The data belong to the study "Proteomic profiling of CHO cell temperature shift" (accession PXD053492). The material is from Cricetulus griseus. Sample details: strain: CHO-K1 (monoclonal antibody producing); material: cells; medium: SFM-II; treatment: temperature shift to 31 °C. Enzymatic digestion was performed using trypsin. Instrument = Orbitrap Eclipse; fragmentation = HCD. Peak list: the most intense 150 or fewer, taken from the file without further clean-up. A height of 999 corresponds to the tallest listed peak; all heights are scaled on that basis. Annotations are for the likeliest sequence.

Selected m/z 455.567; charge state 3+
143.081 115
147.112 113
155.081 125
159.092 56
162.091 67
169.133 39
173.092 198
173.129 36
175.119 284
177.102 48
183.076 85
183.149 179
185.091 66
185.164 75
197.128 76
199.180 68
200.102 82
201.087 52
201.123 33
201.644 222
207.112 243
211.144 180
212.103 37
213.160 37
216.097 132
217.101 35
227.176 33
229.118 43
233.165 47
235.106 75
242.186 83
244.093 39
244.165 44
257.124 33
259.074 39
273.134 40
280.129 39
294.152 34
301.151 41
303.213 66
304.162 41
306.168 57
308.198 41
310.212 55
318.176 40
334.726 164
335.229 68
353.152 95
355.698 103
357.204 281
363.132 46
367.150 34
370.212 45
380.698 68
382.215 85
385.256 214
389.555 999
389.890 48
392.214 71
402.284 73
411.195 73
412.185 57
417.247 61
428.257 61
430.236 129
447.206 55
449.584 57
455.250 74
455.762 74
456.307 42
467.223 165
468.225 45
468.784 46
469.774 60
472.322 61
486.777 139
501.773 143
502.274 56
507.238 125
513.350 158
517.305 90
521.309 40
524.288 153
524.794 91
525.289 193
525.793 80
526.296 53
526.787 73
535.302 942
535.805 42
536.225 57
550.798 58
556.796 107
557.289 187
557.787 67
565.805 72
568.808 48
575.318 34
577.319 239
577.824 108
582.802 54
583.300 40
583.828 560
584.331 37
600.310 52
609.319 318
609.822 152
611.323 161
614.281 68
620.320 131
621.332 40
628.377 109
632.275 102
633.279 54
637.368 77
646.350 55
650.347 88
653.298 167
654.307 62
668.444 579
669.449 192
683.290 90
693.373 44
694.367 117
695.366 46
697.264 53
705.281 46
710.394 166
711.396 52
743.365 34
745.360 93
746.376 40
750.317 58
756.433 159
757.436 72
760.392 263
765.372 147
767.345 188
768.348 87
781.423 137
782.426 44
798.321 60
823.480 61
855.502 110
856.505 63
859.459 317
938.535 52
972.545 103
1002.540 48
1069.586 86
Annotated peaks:
- y1, 175.119
- a2, 207.112
- b2, 235.106
- y6-NH3^2+, 370.212
- y3, 385.256
- y7^2+, 428.257
- y8-CH4SO^2+, 469.774
- y8^2+, 501.773
- y8^2+ isotope, 502.274
- y4, 513.350
- y9-H2O^2+, 556.796
- y9-NH3^2+, 557.289
- y9-NH3^2+ isotope, 557.787
- y9^2+, 565.805
- y10-CH4SO^2+, 577.319
- y10-CH4SO^2+ isotope, 577.824
- y10-H2O^2+, 600.310
- y10^2+, 609.319
- y10^2+ isotope, 609.822
- y5, 628.377
- y6, 756.433
- y6 isotope, 757.436
- y7, 855.502
- y7 isotope, 856.505
- y8-CH4SO, 938.535
- y8, 1002.540
Proposed peptides:
1. FSQM[Oxidation]VQDKPLR | probable, 90%
Molecular formula: C59H97N17O18S; Monoisotopic mass: 1363.6918 Da; Cleavages seen: 9 of 10; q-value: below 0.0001; From protein: Coiled-coil domain-containing protein 86 (Ccdc86, G3IE01); Protein positions: 229-239; Organism: Cricetulus griseus